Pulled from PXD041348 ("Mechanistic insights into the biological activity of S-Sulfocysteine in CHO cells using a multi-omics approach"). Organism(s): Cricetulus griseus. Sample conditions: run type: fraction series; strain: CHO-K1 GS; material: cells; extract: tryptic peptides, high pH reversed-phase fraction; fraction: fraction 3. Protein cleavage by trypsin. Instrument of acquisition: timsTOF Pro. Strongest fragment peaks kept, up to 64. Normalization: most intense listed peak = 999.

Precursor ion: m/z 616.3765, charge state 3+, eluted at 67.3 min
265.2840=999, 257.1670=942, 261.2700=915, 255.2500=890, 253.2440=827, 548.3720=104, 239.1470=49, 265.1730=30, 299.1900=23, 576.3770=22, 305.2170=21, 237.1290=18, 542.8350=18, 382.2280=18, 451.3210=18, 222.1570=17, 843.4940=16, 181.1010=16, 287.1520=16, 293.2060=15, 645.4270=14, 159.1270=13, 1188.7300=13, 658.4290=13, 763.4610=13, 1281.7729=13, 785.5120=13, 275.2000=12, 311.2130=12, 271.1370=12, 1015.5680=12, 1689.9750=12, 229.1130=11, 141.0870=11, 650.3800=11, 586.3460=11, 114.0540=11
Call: [+304.2071]-K[+304.2071]FAESQPK[+304.2071]
Chance of being right: 0.90
PTMs: a TMTpro tag on the N-terminus, a TMTpro tag on K1 and a TMTpro tag on K8; Theoretical neutral mass: 1846.1134 Da; Precursor mass error: -3.1 ppm; Bonds covered: 4 of 7; Observed mass: 1846.108 Da
What each peak is: y_2 at 548.3720, b_4^2 at 542.8350, y_1 at 451.3210, y_4 at 763.4610, b_6^2 at 650.3800, b_5^2 at 586.3460